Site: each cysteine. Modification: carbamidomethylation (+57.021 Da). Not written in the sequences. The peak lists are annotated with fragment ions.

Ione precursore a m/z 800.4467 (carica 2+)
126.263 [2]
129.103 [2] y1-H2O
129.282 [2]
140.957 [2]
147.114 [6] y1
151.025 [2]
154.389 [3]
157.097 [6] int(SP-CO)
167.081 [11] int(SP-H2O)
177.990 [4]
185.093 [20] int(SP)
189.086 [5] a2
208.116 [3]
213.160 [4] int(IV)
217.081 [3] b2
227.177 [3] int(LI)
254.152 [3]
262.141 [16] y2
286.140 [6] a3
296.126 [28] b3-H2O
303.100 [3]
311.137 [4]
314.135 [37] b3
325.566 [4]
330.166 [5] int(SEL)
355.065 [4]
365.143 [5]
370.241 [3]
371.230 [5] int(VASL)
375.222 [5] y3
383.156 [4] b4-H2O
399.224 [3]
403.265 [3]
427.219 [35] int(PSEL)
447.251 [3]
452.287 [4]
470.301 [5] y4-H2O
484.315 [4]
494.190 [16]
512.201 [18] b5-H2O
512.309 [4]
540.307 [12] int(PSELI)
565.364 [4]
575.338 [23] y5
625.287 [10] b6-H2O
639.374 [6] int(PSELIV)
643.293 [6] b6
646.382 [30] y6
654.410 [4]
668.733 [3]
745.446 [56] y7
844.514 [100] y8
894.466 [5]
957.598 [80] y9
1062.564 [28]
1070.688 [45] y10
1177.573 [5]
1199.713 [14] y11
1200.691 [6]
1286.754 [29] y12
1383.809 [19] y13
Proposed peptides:
1. ESPSELIVVASLIDK, 99%
Elemental formula: C71H122N16O25 | Calculated mass: 1598.8767 Da | Mass error: +1.3 ppm | Matched intensity: 83% | Cleavages seen: 12 of 14 | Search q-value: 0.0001 | Protein match: tRNA (guanosine(18)-2'-O)-methyltransferase TARBP1 (LOC113497721, A0A7E5VXZ8) | Position in protein: 1258-1272 | Precursor neutral mass: 1598.879 Da | Stretches of unproven order: E1-S2, S11-L12

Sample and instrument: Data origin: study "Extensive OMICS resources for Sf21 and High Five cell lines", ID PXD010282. Species listed for the study: Spodoptera frugiperda and Trichoplusia ni. Experimental condition: strain: High Five; material: cells; extract: tryptic peptides, high pH reversed-phase prefractionated; method: MaxQuant Andromeda peak list, HCD FTMS. enzyme=trypsin. Fragment m/z values are singly charged equivalents where a charge could be assigned, and as recorded otherwise.